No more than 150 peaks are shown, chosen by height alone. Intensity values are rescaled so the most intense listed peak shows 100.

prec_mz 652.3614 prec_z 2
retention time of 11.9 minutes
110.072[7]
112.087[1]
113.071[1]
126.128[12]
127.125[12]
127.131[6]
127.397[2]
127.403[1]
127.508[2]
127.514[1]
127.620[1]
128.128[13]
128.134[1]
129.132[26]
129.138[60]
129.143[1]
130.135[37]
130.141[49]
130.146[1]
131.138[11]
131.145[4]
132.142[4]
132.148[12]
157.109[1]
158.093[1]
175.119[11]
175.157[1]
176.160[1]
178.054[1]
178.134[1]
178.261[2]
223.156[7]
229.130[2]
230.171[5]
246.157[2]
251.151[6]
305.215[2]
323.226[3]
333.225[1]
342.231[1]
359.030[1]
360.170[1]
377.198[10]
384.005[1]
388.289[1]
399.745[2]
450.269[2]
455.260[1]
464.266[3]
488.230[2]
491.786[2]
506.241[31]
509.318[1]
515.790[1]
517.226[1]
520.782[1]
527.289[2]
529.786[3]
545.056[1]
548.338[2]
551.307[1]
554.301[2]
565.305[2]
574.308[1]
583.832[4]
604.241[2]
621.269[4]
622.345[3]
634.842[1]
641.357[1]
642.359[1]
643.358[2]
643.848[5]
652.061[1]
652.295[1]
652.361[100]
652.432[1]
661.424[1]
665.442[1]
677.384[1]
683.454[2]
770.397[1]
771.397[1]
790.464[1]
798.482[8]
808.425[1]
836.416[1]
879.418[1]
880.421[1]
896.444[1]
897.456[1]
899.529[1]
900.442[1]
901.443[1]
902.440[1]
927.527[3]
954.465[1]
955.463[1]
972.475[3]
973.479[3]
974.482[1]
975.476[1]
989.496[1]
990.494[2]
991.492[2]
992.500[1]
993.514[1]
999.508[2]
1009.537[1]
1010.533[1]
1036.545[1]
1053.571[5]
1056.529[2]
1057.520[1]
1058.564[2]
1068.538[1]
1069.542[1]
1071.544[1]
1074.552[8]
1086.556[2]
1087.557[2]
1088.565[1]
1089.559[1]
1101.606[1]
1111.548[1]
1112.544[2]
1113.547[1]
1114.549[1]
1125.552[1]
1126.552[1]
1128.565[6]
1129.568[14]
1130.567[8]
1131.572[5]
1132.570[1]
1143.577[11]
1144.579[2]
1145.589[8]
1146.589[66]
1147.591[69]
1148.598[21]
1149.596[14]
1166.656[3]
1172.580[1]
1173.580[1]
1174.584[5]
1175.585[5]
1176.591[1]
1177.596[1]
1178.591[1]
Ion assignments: {"110.072": "imm. H", "112.087": "imm. R-NH3", "126.128": "reporter", "127.125": "reporter", "127.131": "reporter", "128.128": "reporter", "128.134": "reporter", "129.132": "reporter", "129.138": "reporter", "129.143": "reporter", "130.135": "reporter", "130.141": "reporter", "130.146": "reporter", "131.138": "reporter", "131.145": "reporter", "132.142": "reporter", "132.148": "reporter", "157.109": "y1-H2O", "158.093": "y1-NH3", "175.119": "y1", "223.156": "a2", "229.130": "y2-NH3", "246.157": "y2", "251.151": "b2", "305.215": "intact tag", "360.170": "y3-NH3", "377.198": "y3", "399.745": "b4(2+)", "455.260": "b5-H2O(2+)", "464.266": "b5(2+)", "488.230": "y4-H2O", "506.241": "y4", "520.782": "b6-H2O(2+)", "527.289": "y6(2+)", "529.786": "b6(2+)", "565.305": "b7(2+)", "583.832": "y7(2+)", "604.241": "y5-NH3", "621.269": "y5", "643.358": "precursor-H2O(2+)", "643.848": "precursor-NH3(2+)", "652.361": "precursor(2+)", "661.424": "int. LK(tmtpro)D", "665.442": "b3-H2O", "677.384": "int. K(tmtpro)DE", "683.454": "b3", "790.464": "int. LK(tmtpro)DE", "798.482": "b4", "808.425": "int. K(tmtpro)DEM", "899.529": "a5", "927.527": "b5", "1036.545": "y6-NH3", "1053.571": "y6", "1058.564": "b6", "1166.656": "y7"}
Shortlist:
1. HLK(tmtpro)DEMAR, 0.99
Modified residues: a TMTpro tag on K3
Theoretical neutral mass: 1302.7039 Da
Precursor mass error: +3.3 ppm
Share of listed intensity explained: 59%
Bonds covered: 7 of 7
Order not shown by the fragments: none

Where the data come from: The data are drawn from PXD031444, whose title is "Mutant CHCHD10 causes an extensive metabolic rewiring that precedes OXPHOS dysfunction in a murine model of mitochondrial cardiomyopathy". This sample is of Mus musculus origin. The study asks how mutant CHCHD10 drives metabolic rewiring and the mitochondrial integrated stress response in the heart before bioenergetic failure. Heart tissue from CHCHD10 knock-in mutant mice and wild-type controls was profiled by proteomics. The sample: material: heart. For digestion, trypsin was used. Spectra were acquired by HCD fragmentation; the instrument was Orbitrap Fusion Lumos.